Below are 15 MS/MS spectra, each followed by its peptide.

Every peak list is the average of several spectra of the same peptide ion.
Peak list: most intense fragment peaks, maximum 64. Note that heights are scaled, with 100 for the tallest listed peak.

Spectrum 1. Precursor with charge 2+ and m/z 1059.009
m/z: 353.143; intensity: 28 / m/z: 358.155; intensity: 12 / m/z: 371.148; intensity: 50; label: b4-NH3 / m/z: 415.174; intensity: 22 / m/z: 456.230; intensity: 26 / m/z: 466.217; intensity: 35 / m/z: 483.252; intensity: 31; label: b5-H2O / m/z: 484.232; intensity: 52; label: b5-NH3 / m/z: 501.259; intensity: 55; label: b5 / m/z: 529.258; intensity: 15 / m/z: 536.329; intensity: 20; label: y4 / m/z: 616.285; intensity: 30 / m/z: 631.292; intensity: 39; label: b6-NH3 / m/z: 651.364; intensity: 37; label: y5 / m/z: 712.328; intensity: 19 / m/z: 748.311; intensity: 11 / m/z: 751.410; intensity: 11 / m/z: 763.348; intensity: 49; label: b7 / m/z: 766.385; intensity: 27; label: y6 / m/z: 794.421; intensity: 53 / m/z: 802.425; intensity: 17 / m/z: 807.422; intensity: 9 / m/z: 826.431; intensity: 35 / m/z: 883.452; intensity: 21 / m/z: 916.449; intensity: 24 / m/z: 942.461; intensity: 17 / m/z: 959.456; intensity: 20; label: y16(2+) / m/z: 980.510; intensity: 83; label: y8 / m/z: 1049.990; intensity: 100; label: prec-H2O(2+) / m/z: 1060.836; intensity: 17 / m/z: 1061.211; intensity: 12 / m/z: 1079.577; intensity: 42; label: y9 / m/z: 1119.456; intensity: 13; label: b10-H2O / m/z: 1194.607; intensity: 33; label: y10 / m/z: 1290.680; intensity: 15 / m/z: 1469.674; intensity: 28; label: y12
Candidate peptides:
1. QASTLFDC[Carbamidomethyl]DVTLDDYLLK: 99%
Formula: C93H145N21O33S
Intensity explained: 61%
Bond coverage: 10 of 17

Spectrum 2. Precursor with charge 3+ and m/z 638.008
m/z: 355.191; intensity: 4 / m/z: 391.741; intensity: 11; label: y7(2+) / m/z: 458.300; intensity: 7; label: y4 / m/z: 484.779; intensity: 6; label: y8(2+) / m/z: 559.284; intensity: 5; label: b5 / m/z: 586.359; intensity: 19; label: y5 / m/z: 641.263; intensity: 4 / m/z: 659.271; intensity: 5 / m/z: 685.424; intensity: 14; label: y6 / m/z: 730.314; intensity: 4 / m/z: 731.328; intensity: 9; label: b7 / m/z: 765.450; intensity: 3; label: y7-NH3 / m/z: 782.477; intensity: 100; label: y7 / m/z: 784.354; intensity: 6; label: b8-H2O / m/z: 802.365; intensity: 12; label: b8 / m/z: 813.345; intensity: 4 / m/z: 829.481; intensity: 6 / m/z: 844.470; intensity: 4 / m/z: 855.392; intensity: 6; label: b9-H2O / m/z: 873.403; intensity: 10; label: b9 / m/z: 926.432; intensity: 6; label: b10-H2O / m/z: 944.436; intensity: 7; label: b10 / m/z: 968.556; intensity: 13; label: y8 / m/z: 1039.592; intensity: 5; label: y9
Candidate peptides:
1. TIC[Carbamidomethyl]ALGDAAAWPVQGLIR: 99%
Formula: C85H138N24O24S
Intensity explained: 89%
Bond coverage: 9 of 17

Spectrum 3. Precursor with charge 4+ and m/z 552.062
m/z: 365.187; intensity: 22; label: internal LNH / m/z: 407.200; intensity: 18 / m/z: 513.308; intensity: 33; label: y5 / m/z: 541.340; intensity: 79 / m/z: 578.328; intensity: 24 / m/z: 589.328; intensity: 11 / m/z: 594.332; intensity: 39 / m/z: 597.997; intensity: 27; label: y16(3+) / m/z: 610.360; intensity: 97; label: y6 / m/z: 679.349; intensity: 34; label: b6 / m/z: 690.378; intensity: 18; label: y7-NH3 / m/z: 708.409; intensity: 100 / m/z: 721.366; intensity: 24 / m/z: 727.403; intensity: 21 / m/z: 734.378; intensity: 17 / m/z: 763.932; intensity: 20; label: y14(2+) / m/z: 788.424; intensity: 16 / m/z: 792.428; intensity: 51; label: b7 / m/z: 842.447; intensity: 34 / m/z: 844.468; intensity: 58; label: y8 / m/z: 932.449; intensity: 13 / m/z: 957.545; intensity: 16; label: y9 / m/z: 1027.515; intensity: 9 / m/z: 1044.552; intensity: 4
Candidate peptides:
1. SVLNHQIQVTQLHPPGAIPR: 90%
Formula: C98H161N31O27
Intensity explained: 48%
Bond coverage: 7 of 19

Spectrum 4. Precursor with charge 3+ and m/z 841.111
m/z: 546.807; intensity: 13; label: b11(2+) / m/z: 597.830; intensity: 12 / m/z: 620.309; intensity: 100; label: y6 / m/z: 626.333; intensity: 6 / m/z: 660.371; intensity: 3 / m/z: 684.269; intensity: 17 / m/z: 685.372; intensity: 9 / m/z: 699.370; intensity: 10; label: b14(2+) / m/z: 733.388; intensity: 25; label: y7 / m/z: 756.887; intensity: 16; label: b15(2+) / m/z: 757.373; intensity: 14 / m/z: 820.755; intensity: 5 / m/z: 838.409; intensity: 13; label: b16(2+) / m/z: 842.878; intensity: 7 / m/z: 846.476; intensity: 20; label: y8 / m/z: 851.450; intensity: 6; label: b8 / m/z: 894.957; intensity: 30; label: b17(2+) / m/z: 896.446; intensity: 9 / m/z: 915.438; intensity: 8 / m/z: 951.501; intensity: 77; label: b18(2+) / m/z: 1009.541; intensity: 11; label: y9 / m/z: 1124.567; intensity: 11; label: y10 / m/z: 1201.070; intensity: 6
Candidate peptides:
1. RKPEAPTAVAATGFDYLIPSFGGR: 90%
Formula: C115H177N31O33
Intensity explained: 78%
Bond coverage: 7 of 23

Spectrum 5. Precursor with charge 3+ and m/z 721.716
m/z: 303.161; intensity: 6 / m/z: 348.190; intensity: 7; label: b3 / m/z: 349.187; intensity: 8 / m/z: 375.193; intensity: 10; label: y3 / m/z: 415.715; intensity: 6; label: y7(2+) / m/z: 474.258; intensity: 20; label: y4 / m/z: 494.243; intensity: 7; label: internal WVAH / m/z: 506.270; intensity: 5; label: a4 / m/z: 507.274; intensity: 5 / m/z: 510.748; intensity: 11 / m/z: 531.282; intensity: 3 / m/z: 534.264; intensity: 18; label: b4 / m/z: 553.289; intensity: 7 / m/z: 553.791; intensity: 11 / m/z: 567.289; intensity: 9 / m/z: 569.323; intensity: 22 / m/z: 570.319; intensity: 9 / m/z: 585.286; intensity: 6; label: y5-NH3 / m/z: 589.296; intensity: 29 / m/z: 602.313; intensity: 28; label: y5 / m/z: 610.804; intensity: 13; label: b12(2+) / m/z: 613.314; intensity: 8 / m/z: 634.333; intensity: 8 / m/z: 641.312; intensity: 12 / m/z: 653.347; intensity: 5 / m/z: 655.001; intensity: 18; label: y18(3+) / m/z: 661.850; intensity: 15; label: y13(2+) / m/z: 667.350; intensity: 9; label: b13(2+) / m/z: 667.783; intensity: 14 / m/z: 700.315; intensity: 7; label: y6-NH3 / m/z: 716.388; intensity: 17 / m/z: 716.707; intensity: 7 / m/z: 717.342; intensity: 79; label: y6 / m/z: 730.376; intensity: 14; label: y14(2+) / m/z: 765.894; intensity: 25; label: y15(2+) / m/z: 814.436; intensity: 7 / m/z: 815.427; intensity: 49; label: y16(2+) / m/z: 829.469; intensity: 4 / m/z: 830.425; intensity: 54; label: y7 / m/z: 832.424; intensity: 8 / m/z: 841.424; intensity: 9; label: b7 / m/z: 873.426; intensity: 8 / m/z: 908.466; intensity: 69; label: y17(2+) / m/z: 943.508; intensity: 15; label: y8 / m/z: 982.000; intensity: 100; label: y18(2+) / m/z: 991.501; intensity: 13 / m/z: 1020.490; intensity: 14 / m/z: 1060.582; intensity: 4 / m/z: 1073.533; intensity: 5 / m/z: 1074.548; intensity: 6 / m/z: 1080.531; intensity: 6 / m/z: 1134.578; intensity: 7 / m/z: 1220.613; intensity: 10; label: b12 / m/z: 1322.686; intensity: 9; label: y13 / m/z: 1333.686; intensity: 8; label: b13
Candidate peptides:
1. SIFWVAHPGGPAILDQVEAR: 99%
Formula: C100H151N27O27
Intensity explained: 69%
Bond coverage: 12 of 19

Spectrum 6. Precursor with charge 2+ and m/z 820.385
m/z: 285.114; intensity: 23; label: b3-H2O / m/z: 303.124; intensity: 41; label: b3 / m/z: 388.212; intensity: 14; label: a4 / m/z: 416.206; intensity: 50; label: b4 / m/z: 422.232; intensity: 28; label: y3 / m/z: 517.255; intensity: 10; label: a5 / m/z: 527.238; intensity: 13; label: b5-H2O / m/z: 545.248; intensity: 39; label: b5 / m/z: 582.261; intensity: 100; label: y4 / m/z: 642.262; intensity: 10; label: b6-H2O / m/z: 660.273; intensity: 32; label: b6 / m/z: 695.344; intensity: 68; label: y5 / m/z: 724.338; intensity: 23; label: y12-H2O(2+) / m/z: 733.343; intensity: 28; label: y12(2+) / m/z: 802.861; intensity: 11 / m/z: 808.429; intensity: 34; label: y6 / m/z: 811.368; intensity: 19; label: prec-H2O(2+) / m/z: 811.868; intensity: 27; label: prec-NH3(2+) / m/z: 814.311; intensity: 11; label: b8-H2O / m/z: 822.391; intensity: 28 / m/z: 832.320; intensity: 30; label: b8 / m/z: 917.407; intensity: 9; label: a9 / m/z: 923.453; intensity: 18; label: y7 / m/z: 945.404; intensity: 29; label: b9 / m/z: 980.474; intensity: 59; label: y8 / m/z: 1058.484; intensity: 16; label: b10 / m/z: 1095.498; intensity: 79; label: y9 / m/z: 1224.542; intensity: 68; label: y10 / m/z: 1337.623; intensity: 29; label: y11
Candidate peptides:
1. SSQLEDGDIIC[Carbamidomethyl]FQK: 99%
Formula: C69H110N18O26S
Intensity explained: 96%
Bond coverage: 10 of 13

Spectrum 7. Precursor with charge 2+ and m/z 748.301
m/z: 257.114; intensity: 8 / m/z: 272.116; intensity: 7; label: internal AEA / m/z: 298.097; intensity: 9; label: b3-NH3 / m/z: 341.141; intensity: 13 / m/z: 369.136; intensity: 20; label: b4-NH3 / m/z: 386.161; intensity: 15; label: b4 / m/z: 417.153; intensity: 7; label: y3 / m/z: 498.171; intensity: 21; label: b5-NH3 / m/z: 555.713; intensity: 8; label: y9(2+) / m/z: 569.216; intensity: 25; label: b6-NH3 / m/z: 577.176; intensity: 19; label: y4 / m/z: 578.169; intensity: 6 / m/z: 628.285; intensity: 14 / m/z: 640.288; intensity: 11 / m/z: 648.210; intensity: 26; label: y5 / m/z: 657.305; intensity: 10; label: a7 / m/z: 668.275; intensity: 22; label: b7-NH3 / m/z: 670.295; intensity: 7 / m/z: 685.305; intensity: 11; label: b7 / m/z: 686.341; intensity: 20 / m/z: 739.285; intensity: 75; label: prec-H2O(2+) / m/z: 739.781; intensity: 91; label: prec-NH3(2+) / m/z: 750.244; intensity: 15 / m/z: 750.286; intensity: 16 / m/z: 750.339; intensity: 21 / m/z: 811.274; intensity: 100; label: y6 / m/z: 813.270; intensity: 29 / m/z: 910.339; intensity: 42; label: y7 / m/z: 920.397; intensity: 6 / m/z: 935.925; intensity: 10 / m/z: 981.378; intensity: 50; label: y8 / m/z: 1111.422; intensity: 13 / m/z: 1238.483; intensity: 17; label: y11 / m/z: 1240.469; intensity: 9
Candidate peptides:
1. QEGAEAVYAC[Carbamidomethyl]C[Carbamidomethyl]TH: 99%
Formula: C60H90N18O23S2
Intensity explained: 75%
Bond coverage: 8 of 12

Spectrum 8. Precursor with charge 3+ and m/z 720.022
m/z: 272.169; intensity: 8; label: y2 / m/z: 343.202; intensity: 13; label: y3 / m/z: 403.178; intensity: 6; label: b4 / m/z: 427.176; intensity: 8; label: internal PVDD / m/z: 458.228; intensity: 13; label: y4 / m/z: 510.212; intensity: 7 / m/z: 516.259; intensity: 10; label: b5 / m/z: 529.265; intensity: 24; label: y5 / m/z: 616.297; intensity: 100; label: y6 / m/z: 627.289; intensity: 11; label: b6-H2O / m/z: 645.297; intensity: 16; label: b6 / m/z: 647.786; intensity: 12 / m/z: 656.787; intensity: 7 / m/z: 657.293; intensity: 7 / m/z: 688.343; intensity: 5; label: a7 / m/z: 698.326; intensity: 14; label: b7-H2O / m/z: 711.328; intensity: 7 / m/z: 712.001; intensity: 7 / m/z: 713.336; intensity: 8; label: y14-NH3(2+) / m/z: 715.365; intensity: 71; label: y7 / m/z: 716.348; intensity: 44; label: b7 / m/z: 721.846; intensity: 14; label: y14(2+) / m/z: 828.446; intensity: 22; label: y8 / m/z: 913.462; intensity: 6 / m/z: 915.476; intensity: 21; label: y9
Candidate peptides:
1. TTAELEAPVDDTSLVSADAPR: 99%
Formula: C90H148N24O37
Intensity explained: 89%
Bond coverage: 12 of 20

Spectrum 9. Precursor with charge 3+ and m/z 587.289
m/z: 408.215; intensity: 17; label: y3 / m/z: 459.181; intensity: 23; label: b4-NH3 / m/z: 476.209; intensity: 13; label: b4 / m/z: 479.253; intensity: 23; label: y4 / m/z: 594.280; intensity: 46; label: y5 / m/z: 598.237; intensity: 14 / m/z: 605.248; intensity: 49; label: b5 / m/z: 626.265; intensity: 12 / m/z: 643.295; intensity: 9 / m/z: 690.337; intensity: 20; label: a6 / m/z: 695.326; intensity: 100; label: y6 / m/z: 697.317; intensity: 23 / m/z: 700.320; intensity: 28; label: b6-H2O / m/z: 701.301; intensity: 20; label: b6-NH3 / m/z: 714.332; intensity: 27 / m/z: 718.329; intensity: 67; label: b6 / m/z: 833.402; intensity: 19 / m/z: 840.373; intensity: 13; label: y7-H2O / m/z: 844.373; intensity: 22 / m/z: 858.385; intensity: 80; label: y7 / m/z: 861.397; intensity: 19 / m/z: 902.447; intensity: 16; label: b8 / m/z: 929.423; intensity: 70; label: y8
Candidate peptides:
1. QFAEELLAYTDAFNK: 99%
Formula: C81H118N18O26
Intensity explained: 80%
Bond coverage: 9 of 14

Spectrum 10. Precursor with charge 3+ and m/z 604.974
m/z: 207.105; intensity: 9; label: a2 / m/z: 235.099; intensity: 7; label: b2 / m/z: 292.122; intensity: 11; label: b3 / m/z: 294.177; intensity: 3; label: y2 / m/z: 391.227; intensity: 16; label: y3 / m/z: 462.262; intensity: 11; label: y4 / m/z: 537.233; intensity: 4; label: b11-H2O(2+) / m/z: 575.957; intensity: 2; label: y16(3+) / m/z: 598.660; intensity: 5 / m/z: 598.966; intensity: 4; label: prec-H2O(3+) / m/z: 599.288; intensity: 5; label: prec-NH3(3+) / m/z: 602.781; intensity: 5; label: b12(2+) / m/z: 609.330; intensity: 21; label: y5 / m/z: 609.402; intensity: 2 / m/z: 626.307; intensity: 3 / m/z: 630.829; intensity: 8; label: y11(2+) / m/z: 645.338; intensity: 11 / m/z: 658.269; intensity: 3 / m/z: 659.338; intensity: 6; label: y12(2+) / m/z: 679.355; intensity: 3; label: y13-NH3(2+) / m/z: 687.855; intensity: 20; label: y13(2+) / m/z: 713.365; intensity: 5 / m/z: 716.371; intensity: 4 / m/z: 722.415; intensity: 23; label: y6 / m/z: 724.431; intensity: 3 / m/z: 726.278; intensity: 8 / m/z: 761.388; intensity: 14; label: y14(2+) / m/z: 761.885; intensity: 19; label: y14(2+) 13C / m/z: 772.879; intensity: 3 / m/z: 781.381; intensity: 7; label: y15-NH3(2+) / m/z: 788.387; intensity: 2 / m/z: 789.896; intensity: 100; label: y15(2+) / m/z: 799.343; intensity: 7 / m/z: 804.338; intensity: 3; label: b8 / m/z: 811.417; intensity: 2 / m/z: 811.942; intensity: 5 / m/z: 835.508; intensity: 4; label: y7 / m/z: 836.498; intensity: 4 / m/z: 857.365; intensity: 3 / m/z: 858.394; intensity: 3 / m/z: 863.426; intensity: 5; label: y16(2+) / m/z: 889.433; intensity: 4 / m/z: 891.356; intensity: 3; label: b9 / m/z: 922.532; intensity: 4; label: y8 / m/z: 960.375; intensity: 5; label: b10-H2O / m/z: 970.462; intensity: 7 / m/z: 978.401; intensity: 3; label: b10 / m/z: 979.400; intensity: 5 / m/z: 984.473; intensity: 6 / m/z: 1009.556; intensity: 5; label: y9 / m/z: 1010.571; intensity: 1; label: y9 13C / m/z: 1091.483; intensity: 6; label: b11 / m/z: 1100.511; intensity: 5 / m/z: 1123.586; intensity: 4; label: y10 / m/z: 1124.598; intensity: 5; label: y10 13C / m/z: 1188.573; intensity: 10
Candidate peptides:
1. SFGFGGHNSSILFAPFK: 99%
Formula: C87H121N21O22
Intensity explained: 76%
Bond coverage: 15 of 16

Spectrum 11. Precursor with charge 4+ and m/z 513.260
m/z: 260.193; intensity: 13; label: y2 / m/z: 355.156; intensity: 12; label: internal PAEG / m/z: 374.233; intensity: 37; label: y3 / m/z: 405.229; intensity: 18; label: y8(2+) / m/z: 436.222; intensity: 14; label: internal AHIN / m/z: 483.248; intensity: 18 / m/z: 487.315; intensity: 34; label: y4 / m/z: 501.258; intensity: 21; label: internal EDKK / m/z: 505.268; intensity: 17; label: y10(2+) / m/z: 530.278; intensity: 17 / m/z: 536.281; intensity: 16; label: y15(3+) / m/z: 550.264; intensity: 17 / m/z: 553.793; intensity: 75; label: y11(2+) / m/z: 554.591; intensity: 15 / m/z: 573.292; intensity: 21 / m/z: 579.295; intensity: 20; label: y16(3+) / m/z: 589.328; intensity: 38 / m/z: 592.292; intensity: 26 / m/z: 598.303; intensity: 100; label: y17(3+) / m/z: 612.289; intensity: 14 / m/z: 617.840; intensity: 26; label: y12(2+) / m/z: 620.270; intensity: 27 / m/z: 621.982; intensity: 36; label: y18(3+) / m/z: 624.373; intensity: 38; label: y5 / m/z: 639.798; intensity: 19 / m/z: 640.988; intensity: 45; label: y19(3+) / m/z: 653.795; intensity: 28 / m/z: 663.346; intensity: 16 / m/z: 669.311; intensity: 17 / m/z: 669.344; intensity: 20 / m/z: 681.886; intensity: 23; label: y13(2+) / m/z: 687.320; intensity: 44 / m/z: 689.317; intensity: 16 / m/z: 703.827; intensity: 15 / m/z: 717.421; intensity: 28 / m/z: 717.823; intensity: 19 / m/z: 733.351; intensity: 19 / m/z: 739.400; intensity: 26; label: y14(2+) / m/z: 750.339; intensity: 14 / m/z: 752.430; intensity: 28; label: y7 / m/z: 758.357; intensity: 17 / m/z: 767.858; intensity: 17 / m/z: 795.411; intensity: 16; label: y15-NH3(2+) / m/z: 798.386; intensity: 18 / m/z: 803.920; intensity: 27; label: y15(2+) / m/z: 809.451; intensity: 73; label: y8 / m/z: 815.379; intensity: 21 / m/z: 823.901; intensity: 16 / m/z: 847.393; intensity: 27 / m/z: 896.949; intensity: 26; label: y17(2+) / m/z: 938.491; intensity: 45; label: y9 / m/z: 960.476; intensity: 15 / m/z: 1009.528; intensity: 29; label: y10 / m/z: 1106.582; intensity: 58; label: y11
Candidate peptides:
1. [Acetyl]-SGAGEEDKKPAEGGAHINLK: 95%
Formula: C86H140N26O32
Intensity explained: 60%
Bond coverage: 17 of 19

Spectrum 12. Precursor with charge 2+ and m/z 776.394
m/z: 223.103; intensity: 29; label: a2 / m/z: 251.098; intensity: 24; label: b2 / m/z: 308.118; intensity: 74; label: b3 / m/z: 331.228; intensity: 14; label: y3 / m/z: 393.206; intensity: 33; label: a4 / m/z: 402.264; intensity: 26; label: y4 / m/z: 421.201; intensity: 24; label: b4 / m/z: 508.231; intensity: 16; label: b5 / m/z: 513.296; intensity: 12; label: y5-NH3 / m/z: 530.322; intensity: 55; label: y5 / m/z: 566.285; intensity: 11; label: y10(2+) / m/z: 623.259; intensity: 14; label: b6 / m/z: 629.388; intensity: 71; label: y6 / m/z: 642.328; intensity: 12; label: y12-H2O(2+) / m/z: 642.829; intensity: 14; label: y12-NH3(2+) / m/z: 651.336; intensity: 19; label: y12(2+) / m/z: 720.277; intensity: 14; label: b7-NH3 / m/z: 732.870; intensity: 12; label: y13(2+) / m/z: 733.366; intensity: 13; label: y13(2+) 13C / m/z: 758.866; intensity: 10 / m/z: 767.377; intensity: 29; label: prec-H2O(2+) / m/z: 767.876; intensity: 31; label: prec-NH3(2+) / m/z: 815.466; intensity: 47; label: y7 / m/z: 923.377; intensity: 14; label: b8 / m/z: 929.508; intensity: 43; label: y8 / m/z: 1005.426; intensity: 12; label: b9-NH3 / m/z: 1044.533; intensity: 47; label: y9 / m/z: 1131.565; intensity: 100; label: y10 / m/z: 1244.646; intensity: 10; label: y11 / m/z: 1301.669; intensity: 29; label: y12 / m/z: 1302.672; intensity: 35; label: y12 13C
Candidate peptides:
1. SYGLSDNWVQALAK: 99%
Formula: C70H106N18O22
Intensity explained: 99%
Bond coverage: 11 of 13

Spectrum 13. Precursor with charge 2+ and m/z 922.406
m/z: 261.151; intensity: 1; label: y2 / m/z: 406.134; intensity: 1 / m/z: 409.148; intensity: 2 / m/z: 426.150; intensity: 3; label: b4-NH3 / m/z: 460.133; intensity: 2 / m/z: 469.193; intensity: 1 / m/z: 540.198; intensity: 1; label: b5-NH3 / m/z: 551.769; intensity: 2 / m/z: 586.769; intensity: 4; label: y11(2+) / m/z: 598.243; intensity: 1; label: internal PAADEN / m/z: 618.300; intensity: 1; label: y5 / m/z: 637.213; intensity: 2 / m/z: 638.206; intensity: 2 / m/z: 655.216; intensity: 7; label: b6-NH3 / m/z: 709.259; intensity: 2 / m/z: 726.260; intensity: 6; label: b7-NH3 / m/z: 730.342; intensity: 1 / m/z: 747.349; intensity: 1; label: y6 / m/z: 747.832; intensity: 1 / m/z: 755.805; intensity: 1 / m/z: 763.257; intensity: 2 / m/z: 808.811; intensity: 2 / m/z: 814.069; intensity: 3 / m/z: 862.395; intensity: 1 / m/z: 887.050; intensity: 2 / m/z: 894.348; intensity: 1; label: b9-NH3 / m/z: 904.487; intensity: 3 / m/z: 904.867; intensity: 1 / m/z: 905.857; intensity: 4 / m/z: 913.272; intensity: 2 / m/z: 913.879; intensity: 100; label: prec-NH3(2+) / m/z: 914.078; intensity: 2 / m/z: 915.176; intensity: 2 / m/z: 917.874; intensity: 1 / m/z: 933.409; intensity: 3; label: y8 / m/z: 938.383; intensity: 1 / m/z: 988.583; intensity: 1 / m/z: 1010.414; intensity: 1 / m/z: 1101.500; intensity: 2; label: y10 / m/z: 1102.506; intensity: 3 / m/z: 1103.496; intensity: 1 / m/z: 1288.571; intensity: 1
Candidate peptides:
1. QGEQNDAPAADENKDNK: 90%
Formula: C72H114N24O33
Intensity explained: 73%
Bond coverage: 6 of 16

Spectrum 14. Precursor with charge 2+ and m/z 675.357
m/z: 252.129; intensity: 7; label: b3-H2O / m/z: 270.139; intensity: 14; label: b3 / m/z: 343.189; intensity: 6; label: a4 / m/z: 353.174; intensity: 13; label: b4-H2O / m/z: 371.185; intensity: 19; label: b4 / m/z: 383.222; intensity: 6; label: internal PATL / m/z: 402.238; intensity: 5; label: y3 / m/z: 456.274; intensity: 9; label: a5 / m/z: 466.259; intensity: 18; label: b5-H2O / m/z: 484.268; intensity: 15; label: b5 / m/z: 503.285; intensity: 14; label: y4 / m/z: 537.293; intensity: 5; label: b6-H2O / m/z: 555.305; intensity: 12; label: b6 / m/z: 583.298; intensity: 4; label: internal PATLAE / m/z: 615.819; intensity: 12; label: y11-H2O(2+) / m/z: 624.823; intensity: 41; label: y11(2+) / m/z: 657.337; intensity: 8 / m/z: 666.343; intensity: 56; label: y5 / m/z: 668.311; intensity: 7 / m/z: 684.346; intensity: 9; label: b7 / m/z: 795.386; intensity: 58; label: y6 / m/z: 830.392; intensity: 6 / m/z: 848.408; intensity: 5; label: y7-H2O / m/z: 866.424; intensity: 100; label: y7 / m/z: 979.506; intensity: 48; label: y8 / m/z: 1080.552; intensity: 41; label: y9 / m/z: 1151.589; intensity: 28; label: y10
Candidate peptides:
1. TPATLAEYTLNR: 99%
Formula: C59H96N16O20
Intensity explained: 96%
Bond coverage: 9 of 11

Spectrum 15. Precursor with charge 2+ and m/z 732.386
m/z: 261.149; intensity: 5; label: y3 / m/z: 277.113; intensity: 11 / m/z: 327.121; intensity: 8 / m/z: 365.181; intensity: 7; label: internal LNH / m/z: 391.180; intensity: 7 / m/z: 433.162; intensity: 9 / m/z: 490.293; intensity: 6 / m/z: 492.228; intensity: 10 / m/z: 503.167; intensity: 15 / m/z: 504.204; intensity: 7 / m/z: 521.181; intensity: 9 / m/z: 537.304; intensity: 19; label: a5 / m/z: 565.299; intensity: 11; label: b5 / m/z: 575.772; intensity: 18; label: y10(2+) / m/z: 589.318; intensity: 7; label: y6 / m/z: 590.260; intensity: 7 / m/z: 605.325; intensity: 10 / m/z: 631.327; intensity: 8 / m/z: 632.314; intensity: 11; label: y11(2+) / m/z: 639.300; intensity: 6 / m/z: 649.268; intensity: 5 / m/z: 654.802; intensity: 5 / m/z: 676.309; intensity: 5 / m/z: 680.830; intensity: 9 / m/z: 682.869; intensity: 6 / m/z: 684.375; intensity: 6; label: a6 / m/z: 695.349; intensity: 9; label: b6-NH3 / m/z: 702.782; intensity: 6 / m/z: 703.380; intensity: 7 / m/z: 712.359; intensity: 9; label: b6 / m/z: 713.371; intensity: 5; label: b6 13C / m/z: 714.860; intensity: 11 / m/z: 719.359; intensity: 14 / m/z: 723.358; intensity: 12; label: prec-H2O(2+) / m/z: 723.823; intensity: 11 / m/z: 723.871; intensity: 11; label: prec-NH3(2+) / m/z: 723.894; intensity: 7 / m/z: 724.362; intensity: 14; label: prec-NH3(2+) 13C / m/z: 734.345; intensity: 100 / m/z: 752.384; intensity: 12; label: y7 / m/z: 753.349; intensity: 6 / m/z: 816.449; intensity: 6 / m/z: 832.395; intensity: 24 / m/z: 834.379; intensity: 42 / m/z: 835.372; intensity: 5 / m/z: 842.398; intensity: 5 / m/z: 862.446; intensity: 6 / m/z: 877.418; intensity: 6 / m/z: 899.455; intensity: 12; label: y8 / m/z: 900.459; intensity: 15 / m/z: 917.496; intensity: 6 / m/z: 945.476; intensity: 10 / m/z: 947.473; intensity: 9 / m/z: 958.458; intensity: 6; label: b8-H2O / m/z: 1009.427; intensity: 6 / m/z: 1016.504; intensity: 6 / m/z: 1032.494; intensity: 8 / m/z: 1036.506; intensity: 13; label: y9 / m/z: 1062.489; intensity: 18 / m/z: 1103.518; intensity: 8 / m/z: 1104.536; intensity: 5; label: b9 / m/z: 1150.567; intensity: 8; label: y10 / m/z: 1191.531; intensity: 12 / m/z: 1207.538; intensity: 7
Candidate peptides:
1. SLLNHFYTQVGGK: 99%
Formula: C67H102N18O19
Intensity explained: 29%
Bond coverage: 8 of 12

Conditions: The sample originates from Zea mays. MS/MS fragmentation: CID.